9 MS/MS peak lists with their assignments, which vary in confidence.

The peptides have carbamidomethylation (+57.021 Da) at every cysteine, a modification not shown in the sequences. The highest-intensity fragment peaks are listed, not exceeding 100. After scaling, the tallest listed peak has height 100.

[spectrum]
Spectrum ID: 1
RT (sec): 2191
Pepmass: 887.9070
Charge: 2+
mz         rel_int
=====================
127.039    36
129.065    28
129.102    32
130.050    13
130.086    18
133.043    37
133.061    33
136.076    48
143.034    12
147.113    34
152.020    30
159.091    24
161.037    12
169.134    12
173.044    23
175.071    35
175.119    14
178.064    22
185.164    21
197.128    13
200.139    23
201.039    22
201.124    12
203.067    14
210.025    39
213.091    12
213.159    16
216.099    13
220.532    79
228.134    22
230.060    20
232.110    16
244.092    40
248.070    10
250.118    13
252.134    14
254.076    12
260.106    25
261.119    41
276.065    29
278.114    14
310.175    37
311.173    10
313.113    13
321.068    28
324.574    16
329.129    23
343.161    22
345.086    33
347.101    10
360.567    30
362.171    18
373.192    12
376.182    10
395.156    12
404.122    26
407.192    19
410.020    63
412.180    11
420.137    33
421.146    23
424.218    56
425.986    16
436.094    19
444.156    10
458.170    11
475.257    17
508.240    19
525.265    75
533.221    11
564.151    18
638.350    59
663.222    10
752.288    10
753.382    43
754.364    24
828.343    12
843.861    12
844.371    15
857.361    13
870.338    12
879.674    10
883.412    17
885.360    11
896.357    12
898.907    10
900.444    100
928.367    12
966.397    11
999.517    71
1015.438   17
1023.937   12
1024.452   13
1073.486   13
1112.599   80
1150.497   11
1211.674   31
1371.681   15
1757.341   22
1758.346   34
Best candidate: GADCCVLVFDLTNYK - almost certain
Calculated mass: 1773.8066 Da
Backbone bonds with an ion: 13 of 14
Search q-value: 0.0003
Protein: Ras-related protein RAB7 (PF3D7_0903200, C0H516)
Peak annotations:
mz,ion
129.065,b2
129.102,y1-H2O
130.086,y1-NH3
133.043,imm. C(cam)
136.076,imm. Y
147.113,y1
216.099,a3
244.092,b3
310.175,y2
347.101,ADC internal
362.171,VFD internal
373.192,CVL internal
404.122,b4
407.192,y3-NH3
420.137,CCV internal
424.218,y3
436.094,DCC internal
475.257,LVFD internal
508.240,y4-NH3
525.265,y4
533.221,CCVL internal
564.151,b5
638.350,y5
663.222,b6
753.382,y6
857.361,b8-H2O
883.412,y7-NH3
900.444,y7
999.517,y8
1112.599,y9
1211.674,y10

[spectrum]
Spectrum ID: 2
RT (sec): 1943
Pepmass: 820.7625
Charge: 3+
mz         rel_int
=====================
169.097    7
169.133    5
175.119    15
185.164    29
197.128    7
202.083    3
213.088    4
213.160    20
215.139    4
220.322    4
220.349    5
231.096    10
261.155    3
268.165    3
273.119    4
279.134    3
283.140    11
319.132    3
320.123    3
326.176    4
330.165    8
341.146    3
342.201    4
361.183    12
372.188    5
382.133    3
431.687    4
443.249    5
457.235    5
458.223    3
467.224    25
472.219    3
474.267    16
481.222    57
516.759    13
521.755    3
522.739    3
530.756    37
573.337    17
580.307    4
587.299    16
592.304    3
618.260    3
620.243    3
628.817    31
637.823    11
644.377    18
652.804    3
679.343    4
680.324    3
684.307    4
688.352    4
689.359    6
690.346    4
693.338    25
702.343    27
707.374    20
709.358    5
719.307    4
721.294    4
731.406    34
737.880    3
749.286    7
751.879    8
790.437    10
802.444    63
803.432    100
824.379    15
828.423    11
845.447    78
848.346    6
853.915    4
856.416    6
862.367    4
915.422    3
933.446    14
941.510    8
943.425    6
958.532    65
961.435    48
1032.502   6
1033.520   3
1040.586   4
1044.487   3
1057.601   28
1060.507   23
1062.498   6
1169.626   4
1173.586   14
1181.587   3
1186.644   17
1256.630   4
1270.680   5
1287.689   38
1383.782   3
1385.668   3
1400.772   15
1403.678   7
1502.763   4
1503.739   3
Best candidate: VLETHEDHVITEVLNSAVIGER - almost certain
Calculated mass: 2459.2656 Da
Backbone bonds with an ion: 19 of 21
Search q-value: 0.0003
Protein: Pyruvate kinase (PF3D7_0626800, C6KTA4)
Peak annotations:
mz,ion
175.119,y1
185.164,a2
197.128,IT-H2O internal
202.083,NS internal
213.088,ET-H2O internal
213.160,b2
215.139,IT internal
231.096,ET internal
273.119,NSA internal
330.165,TEV internal
342.201,b3
361.183,y3
372.188,NSAV internal
382.133,HED internal
443.249,b4
457.235,y4-NH3
472.219,b8-H2O 2+
474.267,y4
481.222,b8 2+
521.755,b9-H2O 2+
530.756,b9 2+
573.337,y5
580.307,b5
587.299,b10 2+
628.817,b11-H2O 2+
637.823,b11 2+
644.377,y6
693.338,b12-H2O 2+
702.343,b12 2+
709.358,b6
731.406,y7
751.879,b13 2+
824.379,b7
828.423,y8-NH3
845.447,y8
933.446,a8
941.510,y9-NH3
943.425,b8-H2O
958.532,y9
961.435,b8
1057.601,y10
1060.507,b9
1169.626,y11-NH3
1173.586,b10
1186.644,y11
1256.630,b11-H2O
1287.689,y12
1385.668,b12-H2O
1400.772,y13
1403.678,b12

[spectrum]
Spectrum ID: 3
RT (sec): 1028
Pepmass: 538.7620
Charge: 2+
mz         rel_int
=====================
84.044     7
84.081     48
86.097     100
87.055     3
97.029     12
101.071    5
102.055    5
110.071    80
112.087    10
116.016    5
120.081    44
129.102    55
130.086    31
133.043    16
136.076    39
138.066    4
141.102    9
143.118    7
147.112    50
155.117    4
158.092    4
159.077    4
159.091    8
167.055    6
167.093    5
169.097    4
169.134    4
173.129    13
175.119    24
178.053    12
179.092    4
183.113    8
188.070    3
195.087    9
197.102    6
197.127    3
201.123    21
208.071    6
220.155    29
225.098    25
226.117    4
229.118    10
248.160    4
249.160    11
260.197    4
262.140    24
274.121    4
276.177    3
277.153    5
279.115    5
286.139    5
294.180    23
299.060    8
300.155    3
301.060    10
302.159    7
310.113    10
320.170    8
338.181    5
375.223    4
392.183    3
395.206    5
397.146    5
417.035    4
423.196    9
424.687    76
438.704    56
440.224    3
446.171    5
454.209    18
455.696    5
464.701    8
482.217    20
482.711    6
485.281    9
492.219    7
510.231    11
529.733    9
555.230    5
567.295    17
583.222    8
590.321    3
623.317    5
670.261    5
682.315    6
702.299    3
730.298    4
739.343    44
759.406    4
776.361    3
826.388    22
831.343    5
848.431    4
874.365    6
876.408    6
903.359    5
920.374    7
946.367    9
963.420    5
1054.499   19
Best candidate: LSHGDICFK - almost certain
Calculated mass: 1075.5121 Da
Backbone bonds with an ion: 8 of 8
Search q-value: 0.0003
Protein: Thioredoxin-like mero protein (PF3D7_1104400, Q8IIV8)
Peak annotations:
mz,ion
84.081,imm. K-NH3
86.097,imm. L/I
110.071,imm. H
120.081,imm. F
129.102,y1-H2O
130.086,y1-NH3
133.043,imm. C(cam)
147.112,y1
167.093,HG-CO internal
173.129,a2
183.113,b2-H2O
195.087,HG internal
197.102,SH-CO internal
201.123,b2
225.098,SH internal
229.118,DI internal
274.121,IC internal
277.153,y2-NH3
286.139,GDI internal
294.180,y2
310.113,HGD internal
320.170,b3-H2O
338.181,b3
392.183,b7 2+
395.206,b4
397.146,SHGD internal
423.196,HGDI internal
438.704,y7 2+
446.171,GDIC internal
454.209,y3
482.217,y8 2+
492.219,b5-H2O
510.231,b5
567.295,y4
623.317,b6
682.315,y5
739.343,y6
876.408,y7
963.420,y8

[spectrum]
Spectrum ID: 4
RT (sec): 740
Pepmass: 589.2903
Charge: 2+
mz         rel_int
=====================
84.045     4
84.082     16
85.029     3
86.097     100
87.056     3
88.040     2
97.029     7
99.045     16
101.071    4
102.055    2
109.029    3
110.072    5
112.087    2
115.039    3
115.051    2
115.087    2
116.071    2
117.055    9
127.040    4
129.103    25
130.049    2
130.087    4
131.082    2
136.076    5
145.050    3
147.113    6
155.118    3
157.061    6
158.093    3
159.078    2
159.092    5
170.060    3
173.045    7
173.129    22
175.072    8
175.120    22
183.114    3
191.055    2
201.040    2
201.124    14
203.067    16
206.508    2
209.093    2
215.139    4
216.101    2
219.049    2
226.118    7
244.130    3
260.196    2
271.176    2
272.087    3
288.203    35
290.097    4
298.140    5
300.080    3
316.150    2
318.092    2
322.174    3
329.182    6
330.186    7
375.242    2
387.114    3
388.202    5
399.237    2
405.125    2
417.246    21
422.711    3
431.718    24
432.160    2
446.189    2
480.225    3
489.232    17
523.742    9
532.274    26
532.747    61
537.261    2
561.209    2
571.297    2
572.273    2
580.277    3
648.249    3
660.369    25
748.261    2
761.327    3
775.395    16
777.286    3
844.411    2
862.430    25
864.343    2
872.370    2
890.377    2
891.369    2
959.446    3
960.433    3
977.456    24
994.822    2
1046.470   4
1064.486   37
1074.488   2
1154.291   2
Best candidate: ISDSDKDELR - almost certain
Calculated mass: 1176.5622 Da
Backbone bonds with an ion: 9 of 9
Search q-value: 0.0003
Protein: Heat shock protein 70 (PF3D7_1134000, Q8II24)
Peak annotations:
mz,ion
84.045,imm. E-H2O
84.082,imm. K-NH3
86.097,imm. L/I
88.040,imm. D
102.055,imm. E
112.087,imm. R-NH3
158.093,y1-NH3
173.129,a2
175.072,SD-CO internal
175.120,y1
183.114,b2-H2O
201.124,b2
203.067,SD internal
244.130,DK internal
271.176,y2-NH3
272.087,SDS-H2O internal
288.203,y2
290.097,SDS internal
298.140,b3-H2O
316.150,b3
318.092,DSD internal
322.174,y5-NH3 2+
388.202,y6 2+
399.237,y3-H2O
405.125,SDSD internal
417.246,y3
422.711,y7-H2O 2+
431.718,y7 2+
446.189,DSDK internal
480.225,y8-H2O 2+
489.232,y8 2+
523.742,y9-H2O 2+
532.274,y4
532.747,y9 2+
660.369,y5
761.327,b7
775.395,y6
844.411,y7-H2O
862.430,y7
872.370,b8-H2O
890.377,b8
959.446,y8-H2O
960.433,y8-NH3
977.456,y8
1046.470,y9-H2O
1064.486,y9

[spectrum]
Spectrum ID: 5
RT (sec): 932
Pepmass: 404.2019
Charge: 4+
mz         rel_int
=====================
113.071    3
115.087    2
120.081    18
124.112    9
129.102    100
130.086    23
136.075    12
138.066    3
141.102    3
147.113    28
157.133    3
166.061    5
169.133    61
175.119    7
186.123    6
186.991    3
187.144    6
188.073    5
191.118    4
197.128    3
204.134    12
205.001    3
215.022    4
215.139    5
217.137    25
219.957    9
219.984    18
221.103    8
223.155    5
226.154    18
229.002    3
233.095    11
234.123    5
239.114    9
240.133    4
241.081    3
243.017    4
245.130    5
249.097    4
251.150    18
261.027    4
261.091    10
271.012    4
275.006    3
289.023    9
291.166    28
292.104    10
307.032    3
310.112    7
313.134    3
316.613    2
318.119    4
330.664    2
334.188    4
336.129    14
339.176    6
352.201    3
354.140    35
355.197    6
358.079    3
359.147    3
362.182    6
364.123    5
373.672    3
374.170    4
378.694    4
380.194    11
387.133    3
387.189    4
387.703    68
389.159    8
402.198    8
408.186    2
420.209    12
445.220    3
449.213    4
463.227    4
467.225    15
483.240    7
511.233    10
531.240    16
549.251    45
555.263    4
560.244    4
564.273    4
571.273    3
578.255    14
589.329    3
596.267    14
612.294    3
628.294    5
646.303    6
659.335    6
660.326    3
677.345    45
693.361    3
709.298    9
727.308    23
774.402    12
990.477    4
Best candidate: LMELHTDPKEESGK - almost certain
Calculated mass: 1612.7767 Da
Backbone bonds with an ion: 12 of 13
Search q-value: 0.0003
Protein: Small ribosomal subunit protein eS1 (RPS3A, O97313)
Peak annotations:
mz,ion
129.102,y1-H2O
130.086,y1-NH3
147.113,y1
186.123,y2-H2O
204.134,y2
217.137,a2
245.130,b2
291.166,y3
330.664,y6-NH3 2+
336.129,HTD-H2O internal
339.176,y6 2+
354.140,HTD internal
355.197,PKE internal
362.182,ELH-H2O internal
374.170,b3
378.694,y7-H2O 2+
380.194,ELH internal
387.189,KEE internal
387.703,y7 2+
402.198,y4-H2O
420.209,y4
445.220,y8 2+
467.225,LHTD internal
511.233,MELH internal
531.240,y5-H2O
549.251,y5
555.263,y10-H2O 2+
564.273,y10 2+
571.273,PKEES internal
612.294,y11-NH3 2+
628.294,PKEESG internal
659.335,y6-H2O
660.326,y6-NH3
677.345,y6
774.402,y7
990.477,y9

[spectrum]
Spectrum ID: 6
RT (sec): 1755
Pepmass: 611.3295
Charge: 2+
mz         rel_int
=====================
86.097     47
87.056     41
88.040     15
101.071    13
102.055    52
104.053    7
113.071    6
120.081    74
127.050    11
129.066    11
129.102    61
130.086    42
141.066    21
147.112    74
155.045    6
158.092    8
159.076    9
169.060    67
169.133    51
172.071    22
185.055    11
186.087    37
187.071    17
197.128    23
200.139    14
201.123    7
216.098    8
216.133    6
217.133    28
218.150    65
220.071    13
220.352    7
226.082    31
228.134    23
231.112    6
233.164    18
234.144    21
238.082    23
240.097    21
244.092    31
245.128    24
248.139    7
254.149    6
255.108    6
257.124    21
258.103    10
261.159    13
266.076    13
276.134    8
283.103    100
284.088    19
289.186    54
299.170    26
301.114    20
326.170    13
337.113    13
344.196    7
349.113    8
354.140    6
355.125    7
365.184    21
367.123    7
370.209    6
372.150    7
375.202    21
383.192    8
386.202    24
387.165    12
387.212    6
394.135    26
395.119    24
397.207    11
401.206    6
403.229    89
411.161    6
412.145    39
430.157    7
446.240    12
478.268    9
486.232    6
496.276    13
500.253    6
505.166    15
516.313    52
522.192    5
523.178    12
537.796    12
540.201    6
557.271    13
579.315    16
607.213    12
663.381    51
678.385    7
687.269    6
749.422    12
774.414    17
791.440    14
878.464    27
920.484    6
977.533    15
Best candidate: FPVEAVTIMSK - almost certain
Calculated mass: 1220.6475 Da
Backbone bonds with an ion: 10 of 10
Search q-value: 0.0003
Protein: Pyruvate kinase (PF3D7_0626800, C6KTA4)
Peak annotations:
mz,ion
86.097,imm. L/I
102.055,imm. E
104.053,imm. M
120.081,imm. F
129.102,y1-H2O
130.086,y1-NH3
147.112,y1
216.133,y2-H2O
217.133,a2
234.144,y2
245.128,b2
326.170,PVE internal
344.196,b3
365.184,y3
397.207,PVEA internal
478.268,y4
496.276,PVEAV internal
537.796,y10 2+
579.315,y5
678.385,y6
749.422,y7
878.464,y8
977.533,y9

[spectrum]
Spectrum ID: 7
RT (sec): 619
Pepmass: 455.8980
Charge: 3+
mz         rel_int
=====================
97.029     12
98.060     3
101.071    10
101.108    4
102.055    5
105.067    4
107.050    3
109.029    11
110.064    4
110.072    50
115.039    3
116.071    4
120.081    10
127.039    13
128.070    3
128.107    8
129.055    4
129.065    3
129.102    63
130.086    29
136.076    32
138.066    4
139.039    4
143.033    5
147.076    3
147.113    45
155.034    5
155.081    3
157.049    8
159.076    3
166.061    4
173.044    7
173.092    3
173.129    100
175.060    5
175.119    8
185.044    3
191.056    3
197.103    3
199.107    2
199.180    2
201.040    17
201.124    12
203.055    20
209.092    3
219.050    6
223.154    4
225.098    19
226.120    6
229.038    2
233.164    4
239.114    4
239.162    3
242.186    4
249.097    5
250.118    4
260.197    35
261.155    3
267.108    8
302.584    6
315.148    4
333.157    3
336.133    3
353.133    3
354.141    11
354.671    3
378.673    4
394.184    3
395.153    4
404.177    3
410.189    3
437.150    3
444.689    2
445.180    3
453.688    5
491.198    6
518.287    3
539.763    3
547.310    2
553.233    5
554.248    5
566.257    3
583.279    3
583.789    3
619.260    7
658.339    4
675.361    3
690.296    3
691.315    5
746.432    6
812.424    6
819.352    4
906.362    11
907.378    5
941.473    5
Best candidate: SISHEHQATDLK - almost certain
Calculated mass: 1364.6684 Da
Backbone bonds with an ion: 8 of 11
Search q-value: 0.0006
Protein: GYF domain-containing protein (PF3D7_0604500, C6KSP3)
Peak annotations:
mz,ion
101.071,imm. Q
101.108,imm. K
102.055,imm. E
110.072,imm. H
129.102,y1-H2O
130.086,y1-NH3
147.113,y1
173.129,a2
201.124,b2
242.186,y2-H2O
260.197,y2
354.141,SHE internal
410.189,b7 2+
491.198,SHEH internal
539.763,y9 2+
547.310,y5
554.248,b5
583.279,y10 2+
658.339,y6-NH3
675.361,y6
691.315,b6
812.424,y7
941.473,y8

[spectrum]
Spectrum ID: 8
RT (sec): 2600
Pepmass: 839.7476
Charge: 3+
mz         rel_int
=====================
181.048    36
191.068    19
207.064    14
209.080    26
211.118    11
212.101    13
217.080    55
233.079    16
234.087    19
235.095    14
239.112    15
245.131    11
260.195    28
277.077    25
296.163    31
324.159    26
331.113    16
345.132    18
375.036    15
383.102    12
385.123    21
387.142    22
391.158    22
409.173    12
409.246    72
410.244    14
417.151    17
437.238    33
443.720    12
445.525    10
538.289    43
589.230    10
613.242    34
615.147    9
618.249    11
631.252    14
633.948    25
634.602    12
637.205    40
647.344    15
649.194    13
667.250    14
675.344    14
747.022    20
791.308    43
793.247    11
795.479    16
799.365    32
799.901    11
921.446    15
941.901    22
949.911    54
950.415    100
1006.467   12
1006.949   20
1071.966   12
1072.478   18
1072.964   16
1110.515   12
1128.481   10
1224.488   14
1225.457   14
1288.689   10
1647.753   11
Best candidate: unassigned

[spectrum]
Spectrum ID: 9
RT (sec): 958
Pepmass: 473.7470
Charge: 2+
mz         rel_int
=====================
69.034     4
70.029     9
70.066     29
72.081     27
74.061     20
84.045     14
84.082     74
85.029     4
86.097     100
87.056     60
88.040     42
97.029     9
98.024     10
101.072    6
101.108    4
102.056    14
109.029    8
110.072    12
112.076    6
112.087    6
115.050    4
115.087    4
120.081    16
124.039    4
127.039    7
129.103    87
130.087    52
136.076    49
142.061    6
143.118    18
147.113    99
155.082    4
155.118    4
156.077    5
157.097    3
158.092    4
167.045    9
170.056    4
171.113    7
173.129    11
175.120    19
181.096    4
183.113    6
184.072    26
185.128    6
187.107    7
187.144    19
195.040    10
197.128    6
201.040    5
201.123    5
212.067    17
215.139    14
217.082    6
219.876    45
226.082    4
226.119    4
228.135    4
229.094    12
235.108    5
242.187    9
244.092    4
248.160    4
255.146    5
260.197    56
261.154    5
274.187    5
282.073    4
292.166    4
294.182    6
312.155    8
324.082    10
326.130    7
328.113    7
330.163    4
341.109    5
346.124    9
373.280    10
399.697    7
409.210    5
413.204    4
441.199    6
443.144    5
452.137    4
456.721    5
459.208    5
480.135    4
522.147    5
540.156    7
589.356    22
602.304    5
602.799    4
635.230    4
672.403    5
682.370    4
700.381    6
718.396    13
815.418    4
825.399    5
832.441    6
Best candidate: NNEDTILK - highly likely
Calculated mass: 945.4767 Da
Backbone bonds with an ion: 6 of 7
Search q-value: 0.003
Protein: T-complex protein 1 subunit theta (PF3D7_0214000, O96220)
Peak annotations:
mz,ion
74.061,imm. T
84.045,imm. E-H2O
84.082,imm. K-NH3
86.097,imm. L/I
87.056,a1
88.040,imm. D
101.108,imm. K
102.056,imm. E
129.103,y1-H2O
130.087,y1-NH3
147.113,y1
212.067,b2-NH3
229.094,b2
242.187,y2-H2O
260.197,y2
328.113,EDT-H2O internal
341.109,b3-NH3
346.124,EDT internal
373.280,y3
459.208,EDTI internal
589.356,y5
700.381,y6-H2O
718.396,y6
815.418,y7-NH3
832.441,y7

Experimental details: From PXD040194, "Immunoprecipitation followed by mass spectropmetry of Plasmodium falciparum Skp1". The material is from Plasmodium falciparum 3D7. The proteins had been digested by trypsin. For these measurements the instrument was Q Exactive HF and fragmentation was done by HCD.